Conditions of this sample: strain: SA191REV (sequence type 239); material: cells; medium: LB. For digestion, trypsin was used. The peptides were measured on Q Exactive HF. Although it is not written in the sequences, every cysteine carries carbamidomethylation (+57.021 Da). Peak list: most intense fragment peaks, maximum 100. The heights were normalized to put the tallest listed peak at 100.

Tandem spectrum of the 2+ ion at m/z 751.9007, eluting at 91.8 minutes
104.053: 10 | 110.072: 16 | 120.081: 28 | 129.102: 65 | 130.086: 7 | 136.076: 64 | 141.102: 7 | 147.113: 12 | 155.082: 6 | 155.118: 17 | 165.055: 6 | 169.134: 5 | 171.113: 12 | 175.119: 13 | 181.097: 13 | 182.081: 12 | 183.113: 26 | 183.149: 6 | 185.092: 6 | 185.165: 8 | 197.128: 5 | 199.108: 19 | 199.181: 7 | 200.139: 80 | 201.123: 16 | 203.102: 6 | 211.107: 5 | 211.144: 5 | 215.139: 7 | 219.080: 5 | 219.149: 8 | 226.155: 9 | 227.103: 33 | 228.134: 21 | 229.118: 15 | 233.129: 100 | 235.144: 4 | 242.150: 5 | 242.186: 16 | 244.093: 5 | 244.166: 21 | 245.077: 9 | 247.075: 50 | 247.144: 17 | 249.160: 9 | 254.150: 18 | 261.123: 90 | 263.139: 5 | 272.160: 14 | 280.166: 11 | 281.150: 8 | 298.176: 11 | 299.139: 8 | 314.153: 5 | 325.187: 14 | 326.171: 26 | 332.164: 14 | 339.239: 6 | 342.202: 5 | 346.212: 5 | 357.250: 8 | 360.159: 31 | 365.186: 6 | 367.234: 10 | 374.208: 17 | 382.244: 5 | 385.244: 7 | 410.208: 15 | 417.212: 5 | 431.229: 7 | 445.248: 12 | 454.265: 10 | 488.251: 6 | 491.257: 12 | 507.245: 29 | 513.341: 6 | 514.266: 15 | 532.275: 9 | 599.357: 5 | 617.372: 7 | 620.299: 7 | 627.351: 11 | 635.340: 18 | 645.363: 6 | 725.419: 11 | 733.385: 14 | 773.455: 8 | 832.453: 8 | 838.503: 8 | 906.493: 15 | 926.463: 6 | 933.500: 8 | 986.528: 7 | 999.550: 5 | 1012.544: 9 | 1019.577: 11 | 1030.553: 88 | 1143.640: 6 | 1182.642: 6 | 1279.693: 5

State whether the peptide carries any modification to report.
Yes, modified as follows: deamidation on N2.

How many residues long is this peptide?
The peptide is 13 residues long.

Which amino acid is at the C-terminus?
R, arginine.

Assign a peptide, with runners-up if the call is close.
MN(deam)LIPTVIETTNR
ID confidence: 0.99

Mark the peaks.
y_1 = 175.119 | y_4 = 491.257 | y_5 = 620.299 | y_6 = 733.385 | y_7 = 832.453 | y_8 = 933.500 | y_9 = 1030.553 | y_10 = 1143.640 | b_2 = 247.075 | b_3 = 360.159 | b_9 = 1012.544 | a_2 = 219.080 | a_3 = 332.164 | M immonium = 104.053

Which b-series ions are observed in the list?
b2, b3 and b9.

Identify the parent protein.
ATP-dependent Clp protease proteolytic subunit (clpP, P63785), residues 1 to 13.

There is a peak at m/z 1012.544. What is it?
You are looking at b_9 at m/z 1012.544, which corresponds to the first 9 residues (MNLIPTVIE), charge 1+.

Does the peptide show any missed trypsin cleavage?
None.